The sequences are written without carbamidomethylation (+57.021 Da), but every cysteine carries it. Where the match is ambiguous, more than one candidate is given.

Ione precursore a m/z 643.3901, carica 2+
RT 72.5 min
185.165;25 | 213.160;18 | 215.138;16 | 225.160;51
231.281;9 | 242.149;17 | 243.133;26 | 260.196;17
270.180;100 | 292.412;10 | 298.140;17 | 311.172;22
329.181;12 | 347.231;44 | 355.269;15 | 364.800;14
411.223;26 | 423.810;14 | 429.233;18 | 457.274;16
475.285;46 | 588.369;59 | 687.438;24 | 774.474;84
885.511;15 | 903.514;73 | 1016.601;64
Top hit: IGVLESVIQSLK, 99%
Modified residues: none
Share of listed intensity explained: 82%
Cleavages seen: 8 of 11
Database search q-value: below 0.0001
Protein match: ATP synthase, epsilon chain (LMXM_29_3600, E9B1D4)
Protein's organism: Leishmania mexicana
Neutral mass: 1284.766 Da
Residues whose order the peaks leave open: I1-V3, L11-K12
Labelled peaks:
270.180	b3
774.474	y7
903.514	y8
1016.601	y9
588.369	y5
475.285	y4
347.231	y3
243.133	internal LE
185.165	internal VL-CO
687.438	y6
311.172	internal IQS-H2O
429.233	internal VLES
213.160	internal VL
242.149	internal IQ
260.196	y2
215.138	internal LE-CO
457.274	y4-H2O
885.511	y8-H2O
329.181	internal IQS

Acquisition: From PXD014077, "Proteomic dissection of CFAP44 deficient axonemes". Taxonomy: Leishmania mexicana MHOM/GT/2001/U1103. Sample conditions: strain: MHOM/GT/2001/U1103 Cas9 T7; material: flagellar skeletons (axonemes) of promastigotes; genotype: parental (Cas9 T7); extract: detergent- and salt-insoluble flagellar skeleton fraction. For digestion, trypsin was used. Peptides were fragmented with HCD and the spectra were recorded on Q Exactive.